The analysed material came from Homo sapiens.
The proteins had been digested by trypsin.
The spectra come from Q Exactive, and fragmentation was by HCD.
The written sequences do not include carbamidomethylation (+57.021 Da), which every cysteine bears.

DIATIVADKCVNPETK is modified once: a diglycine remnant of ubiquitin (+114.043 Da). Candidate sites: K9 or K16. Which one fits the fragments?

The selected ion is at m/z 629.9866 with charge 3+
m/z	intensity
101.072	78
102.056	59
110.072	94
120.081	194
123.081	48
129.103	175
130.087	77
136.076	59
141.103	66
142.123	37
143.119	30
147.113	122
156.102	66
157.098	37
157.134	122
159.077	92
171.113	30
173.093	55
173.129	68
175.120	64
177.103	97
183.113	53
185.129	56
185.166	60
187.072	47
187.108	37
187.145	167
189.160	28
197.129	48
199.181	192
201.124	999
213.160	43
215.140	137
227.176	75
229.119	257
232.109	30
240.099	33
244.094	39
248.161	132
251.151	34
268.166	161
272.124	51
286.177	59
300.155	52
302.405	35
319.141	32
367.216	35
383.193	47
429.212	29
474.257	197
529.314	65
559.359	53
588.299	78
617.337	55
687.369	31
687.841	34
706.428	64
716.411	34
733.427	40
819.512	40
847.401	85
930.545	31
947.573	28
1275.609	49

The ions y1 at 147.113, y2 at 248.161 and y4 at 474.257 fit K9 and not K16. The modification lies on K9, hence DIATIVADK[GG]CVNPETK.

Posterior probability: 99%
Peak identities:
147.113,y1
248.161,y2
474.257,y4
588.299,y5
687.369,y6
847.401,y7
1275.609,y10
687.841,y11^2
229.119,b2
300.155,b3
129.103,y1-H2O
130.087,y1-NH3
383.193,b4-H2O
201.124,a2
268.166,internal IAT-H2O
286.177,internal IAT
429.212,internal ADK[GG]
102.056,imm. E